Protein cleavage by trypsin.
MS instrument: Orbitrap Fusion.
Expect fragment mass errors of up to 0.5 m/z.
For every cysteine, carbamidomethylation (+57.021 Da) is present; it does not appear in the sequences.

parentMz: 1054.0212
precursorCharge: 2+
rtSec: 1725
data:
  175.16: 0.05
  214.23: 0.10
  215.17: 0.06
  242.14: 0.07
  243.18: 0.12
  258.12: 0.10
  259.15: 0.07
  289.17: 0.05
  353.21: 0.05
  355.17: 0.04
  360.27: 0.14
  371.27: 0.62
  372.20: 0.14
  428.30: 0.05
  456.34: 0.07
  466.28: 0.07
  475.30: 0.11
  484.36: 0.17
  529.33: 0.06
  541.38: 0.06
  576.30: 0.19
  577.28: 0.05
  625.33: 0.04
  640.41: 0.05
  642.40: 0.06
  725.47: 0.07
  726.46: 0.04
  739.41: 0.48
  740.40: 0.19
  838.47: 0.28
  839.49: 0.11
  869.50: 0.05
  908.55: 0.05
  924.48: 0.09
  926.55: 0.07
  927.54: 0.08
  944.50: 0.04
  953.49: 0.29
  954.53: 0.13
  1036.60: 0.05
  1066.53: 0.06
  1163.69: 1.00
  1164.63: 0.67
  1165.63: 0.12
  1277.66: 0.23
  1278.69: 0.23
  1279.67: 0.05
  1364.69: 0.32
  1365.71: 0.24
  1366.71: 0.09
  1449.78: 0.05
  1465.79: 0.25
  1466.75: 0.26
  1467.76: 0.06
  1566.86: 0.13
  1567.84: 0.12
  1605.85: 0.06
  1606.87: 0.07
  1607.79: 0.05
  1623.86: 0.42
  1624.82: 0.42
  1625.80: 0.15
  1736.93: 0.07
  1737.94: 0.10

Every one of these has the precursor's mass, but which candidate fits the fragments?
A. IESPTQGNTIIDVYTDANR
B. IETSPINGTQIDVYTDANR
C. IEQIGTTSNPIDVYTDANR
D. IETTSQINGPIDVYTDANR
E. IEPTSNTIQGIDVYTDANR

C, namely IEQIGTTSNPIDVYTDANR. Count of matched b and y ions: 12 for A, 11 for B, 22 for C, 12 for D and 13 for E.

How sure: secure, 99%
Assigned peaks: y1 +R 175.16, y2 +N 289.17, y3 +A 360.27, y4 +D 475.30, y5 +T 576.30, y6 +Y 739.41, y7 +V 838.47, y8 +D 953.49, y9 +I 1066.53, y10 +P 1163.69, y11 +N 1277.66, y12 +S 1364.69, y13 +T 1465.79, y14 +T 1566.86, y15 +G 1623.86, y16 +I 1736.93, b2 +IE 243.18, b3 +Q 371.27, b4 +I 484.36, b5 +G 541.38, b6 +T 642.40, b9 +TSN 944.50, y15-H2O 1605.85, y15-NH3 1606.87, b3-H2O 353.21, b4-H2O 466.28, b6-NH3 625.33, b7-H2O 725.47, b9-H2O 926.55, b9-NH3 927.54, a4 456.34, b3 isotope 372.20, y5 isotope 577.28, y6 isotope 740.40, y7 isotope 839.49, y8 isotope 954.53, y10 isotope 1164.63, y11 isotope 1278.69, y12 isotope 1365.71, y13 isotope 1466.75, y14 isotope 1567.84, y15-NH3 isotope 1607.79, y15 isotope 1624.82